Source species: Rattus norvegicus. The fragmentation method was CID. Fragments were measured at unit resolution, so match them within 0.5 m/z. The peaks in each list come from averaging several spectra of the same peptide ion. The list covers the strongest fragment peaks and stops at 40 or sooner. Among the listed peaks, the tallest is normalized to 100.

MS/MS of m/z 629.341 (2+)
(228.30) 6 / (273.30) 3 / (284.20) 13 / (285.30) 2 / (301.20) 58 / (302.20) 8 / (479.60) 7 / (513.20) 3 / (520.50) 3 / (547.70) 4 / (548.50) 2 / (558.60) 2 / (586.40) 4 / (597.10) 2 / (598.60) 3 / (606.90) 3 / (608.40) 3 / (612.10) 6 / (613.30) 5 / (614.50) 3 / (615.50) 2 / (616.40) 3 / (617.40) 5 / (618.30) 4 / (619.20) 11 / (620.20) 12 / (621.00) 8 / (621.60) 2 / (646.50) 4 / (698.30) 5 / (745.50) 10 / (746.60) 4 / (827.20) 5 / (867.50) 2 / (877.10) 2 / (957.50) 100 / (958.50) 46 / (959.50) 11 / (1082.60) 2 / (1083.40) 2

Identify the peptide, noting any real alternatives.
YHPDVPFVKR [high]

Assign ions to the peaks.
273.30 a2+; 284.20 b2-NH3+; 301.20 b2+; 479.60 y8++; 513.20 b4+; 620.20 prec-H2O++; 646.50 y5+; 745.50 y6+; 746.60 y6+ isotope; 957.50 y8+; 958.50 y8+ isotope

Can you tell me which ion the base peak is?
Peak at m/z 957.50, assigned y8+: the last 8 residues (PDVPFVKR), charge 1+.

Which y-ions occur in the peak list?
y5, y6 and y8.

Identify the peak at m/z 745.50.
The ion at m/z 745.50 is y6+, corresponding to the last 6 residues (VPFVKR), charge 1+.

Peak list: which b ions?
b2 and b4.